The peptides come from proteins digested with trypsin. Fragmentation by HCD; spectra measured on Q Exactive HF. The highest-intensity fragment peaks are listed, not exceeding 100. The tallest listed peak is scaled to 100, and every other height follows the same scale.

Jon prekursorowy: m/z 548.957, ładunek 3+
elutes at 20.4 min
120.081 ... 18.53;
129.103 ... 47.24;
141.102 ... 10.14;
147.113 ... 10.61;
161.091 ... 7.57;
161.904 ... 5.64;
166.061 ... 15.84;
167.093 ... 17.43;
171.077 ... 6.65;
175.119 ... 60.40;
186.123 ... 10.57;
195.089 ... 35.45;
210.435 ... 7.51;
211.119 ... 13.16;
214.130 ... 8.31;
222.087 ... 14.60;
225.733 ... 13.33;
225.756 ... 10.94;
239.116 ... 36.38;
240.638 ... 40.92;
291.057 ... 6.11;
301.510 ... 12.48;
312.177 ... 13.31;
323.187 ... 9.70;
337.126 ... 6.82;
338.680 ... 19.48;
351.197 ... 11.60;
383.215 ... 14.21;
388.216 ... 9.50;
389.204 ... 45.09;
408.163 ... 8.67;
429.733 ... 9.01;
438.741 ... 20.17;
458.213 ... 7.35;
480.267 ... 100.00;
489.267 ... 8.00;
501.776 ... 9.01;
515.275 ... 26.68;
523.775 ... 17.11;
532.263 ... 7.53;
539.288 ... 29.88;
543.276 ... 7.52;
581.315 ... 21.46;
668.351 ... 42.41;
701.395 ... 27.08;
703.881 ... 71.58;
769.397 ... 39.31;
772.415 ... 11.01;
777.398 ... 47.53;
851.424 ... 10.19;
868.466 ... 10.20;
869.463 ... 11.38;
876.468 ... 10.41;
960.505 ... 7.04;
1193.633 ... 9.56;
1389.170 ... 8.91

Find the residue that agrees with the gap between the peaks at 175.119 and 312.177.
The gap is 137.058, which matches histidine (H), residue mass 137.059.

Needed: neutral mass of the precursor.
Applying (m/z − 1.00728) × 3 yields 1643.849 Da.

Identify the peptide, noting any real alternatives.
THGRPLDVTSTPAHR [0.99]

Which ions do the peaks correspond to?
167.093 HG-CO internal; 175.119 y1; 195.089 HG internal; 211.119 a2; 214.130 GR internal; 239.116 b2; 240.638 y4++; 312.177 y2; 383.215 y3; 389.204 b7++; 429.733 b8-H2O++; 438.741 b8++; 480.267 y4; 489.267 b9++; 515.275 y14+++; 523.775 b10-H2O++; 532.263 b5-NH3; 543.276 parent-NH3+++; 581.315 y5; 668.351 y6; 703.881 y13++; 769.397 y7; 772.415 y14++; 777.398 b7; 868.466 y8; 876.468 b8; 960.505 b9-NH3; 1193.633 y11